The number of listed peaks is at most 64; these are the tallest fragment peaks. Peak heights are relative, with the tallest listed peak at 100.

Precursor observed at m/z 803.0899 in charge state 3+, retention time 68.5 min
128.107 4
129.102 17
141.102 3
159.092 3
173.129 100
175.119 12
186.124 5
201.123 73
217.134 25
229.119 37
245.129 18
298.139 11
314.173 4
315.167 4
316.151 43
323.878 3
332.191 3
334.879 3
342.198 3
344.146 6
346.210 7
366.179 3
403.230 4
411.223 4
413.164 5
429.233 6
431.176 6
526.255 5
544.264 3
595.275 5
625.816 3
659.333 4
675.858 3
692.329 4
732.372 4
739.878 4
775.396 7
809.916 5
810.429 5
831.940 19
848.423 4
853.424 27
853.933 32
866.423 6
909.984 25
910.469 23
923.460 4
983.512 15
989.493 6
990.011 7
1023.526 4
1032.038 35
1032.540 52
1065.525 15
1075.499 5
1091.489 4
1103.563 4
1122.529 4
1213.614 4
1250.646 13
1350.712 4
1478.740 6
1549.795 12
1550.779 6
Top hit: SLDLDSIIAEVK(cm)AQYEDIAQK, uncertain, 40%
Precursor neutral mass: 2406.248 Da
Identified fragments: 129.102 (y1-H2O); 173.129 (a2); 201.123 (b2); 298.139 (b3-H2O); 314.173 (int(IAE)); 316.151 (b3); 344.146 (int(DLD)); 346.210 (y3); 411.223 (b4-H2O); 429.233 (b4); 431.176 (int(DLDS)); 526.255 (b5-H2O); 544.264 (b5); 675.858 (y11++); 848.423 (y7-H2O); 866.423 (y7); 990.011 (y17++); 1065.525 (y9); 1122.529 (b20-NH3++); 1350.712 (y11); 1550.779 (y13)

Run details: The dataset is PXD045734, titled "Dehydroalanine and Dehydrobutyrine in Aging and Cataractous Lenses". Sample origin: Homo sapiens. Sample details: material: lens fiber cells; extract: urea-insoluble fraction; lens region: outer nucleus. The digestion used trypsin. Measured on Q Exactive (HCD).